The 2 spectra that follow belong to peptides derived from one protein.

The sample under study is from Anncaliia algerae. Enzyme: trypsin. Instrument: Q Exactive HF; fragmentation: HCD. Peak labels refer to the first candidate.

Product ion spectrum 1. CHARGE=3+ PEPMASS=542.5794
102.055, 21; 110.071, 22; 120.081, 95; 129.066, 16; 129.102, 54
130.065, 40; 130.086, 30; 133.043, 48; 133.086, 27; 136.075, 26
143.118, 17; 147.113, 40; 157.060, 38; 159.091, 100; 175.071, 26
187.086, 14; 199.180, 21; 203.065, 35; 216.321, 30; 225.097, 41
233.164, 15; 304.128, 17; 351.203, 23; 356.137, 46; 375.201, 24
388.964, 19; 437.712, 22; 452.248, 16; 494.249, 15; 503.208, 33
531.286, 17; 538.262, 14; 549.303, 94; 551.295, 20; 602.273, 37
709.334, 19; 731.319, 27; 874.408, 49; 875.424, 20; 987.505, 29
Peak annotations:
| m/z | ion |
|---|---|
| 147.113 | y1 |
| 351.203 | y3 |
| 452.248 | y4 |
| 549.303 | y5 |
| 709.334 | y6 |
| 225.097 | b2 |
| 356.137 | b3 |
| 503.208 | b4 |
| 602.273 | b5 |
| 731.319 | b6 |
| 129.102 | y1-H2O |
| 130.086 | y1-NH3 |
| 531.286 | y5-H2O |
| 102.055 | immonium E |
| 110.071 | immonium H |
| 120.081 | immonium F |
| 133.043 | immonium C(cam) |
| 159.091 | immonium W |
Putative IDs: {"SHMFVEWC(+57.02)PTGFK": "99%"}

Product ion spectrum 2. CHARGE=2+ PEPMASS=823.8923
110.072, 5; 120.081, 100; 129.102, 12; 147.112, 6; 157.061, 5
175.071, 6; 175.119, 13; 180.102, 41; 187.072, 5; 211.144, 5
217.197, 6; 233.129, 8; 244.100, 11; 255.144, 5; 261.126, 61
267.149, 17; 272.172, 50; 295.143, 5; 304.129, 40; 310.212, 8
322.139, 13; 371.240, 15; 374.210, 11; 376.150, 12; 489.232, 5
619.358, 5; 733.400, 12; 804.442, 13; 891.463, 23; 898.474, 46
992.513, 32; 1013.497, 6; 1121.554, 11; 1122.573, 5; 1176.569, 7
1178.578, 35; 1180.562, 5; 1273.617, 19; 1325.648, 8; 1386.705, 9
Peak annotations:
| m/z | ion |
|---|---|
| 175.119 | y1 |
| 272.172 | y2 |
| 371.240 | y3 |
| 619.358 | y5 |
| 733.400 | y6 |
| 804.442 | y7 |
| 891.463 | y8 |
| 992.513 | y9 |
| 1121.554 | y10 |
| 1178.578 | y11 |
| 1325.648 | y12 |
| 175.071 | b2 |
| 322.139 | b3 |
| 255.144 | y2-NH3 |
| 157.061 | b2-H2O |
| 304.129 | b3-H2O |
| 187.072 | int. GE |
| 267.149 | int. FF-CO |
| 295.143 | int. FF |
| 120.081 | immonium F |
Putative IDs: {"SSFFGETSANTFVPR": "99%"}
Probable second peptide in the scan: IM(+15.99)LPYDPTGINGPSR [z=2] - b2 261.126, b3 374.210, y9 898.474, y10 1013.497, y11 1176.569, y12 1273.617, y13 1386.705

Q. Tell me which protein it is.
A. Tubulin alpha chain (H312_02570, A0A059EZ94).

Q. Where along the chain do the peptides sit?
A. SSFFGETSANTFVPR (58-72), SHMFVEWCPTGFK (347-359).

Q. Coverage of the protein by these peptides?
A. covered=28; length=446 residues; coverage=6%